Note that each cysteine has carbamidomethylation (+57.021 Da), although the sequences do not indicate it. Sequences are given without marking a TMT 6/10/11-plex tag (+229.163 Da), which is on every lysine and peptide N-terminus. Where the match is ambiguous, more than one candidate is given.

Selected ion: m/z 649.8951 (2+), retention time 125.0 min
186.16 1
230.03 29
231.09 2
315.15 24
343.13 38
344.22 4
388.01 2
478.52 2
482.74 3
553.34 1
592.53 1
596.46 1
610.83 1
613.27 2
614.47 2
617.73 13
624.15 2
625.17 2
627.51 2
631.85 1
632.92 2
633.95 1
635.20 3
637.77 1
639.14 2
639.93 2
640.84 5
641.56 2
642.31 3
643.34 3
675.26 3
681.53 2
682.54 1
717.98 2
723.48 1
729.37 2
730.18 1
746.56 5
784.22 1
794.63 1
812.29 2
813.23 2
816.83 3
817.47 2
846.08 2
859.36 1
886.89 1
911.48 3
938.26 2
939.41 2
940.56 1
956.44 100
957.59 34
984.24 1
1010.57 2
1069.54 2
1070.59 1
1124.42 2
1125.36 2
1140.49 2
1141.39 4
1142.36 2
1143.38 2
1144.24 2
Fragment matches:
315.15,a1
343.13,b1
640.84,precursor-H2O 2+
675.26,y6
681.53,b5
812.29,b6
911.48,b7
939.41,y9-NH3
940.56,y9-NH3 M+1
956.44,y9
957.59,y9 M+1
Possible identities:
- IPIAGMVVNR (99%)
Modified residues: only the fixed ones
Formula: C55[13C]4H104N15[15N]O14S
Monoisotopic mass: 1297.7743 Da
Share of listed intensity explained: 61%
Protein match: Rho guanine nucleotide exchange factor 6 (Arhgef6, Q8K4I3)
Residues: 495-504
Organism: Mus musculus
Measured neutral mass: 1297.776 Da

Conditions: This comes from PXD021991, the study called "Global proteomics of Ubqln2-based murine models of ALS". Species in the dataset: Homo sapiens and Mus musculus. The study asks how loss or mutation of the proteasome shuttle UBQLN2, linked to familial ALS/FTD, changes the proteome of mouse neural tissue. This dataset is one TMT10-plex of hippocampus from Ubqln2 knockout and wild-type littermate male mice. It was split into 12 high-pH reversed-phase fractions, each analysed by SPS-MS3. Urea lysis, reduction/alkylation, methanol-chloroform precipitation, LysC/trypsin digestion, TMT10-plex labelling, basic-pH reversed-phase fractionation (12 fractions), nanoLC C18 with SPS-MS3 on an Orbitrap Fusion. Conditions of this sample: material: hippocampus; tmt channels: Ubqln2 knockout and wild type littermates mixed; method: TMT10-plex SPS-MS3, Orbitrap Fusion; fraction: 8. The proteins underwent trypsin digestion. Dissociation method: CID. Fragment masses are of low resolution, good to about 0.5 m/z.